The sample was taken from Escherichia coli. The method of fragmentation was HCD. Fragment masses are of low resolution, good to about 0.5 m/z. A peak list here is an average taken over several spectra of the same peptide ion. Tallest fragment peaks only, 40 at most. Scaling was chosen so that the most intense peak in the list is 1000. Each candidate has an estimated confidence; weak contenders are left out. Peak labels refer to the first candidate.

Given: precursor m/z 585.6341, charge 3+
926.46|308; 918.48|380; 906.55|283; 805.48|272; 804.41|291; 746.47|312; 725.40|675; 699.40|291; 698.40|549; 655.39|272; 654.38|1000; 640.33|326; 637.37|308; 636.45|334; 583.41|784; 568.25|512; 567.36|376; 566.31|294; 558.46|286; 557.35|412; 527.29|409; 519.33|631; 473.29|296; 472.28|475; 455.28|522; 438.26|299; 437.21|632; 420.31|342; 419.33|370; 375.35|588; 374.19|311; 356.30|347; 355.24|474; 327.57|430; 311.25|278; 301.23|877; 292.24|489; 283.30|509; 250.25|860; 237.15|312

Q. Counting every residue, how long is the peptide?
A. It has 15 residues.

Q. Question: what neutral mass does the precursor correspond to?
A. From (m/z − 1.00728) × 3 we get 1753.880 Da.

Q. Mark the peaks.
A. b2+ (237.15), b4+ (437.21), y5+ (519.33), b5-H2O+ (566.31), b6+ (698.40), b6+ isotope (699.40), y8+ (926.46)

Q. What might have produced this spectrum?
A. HVVTFNMDEYVGL(+6.02)PK [confident]

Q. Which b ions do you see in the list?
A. b2, b4 and b6.

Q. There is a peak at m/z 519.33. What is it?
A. At m/z 519.33: y5+, corresponding to the last 5 residues (VGLPK), charge 1+.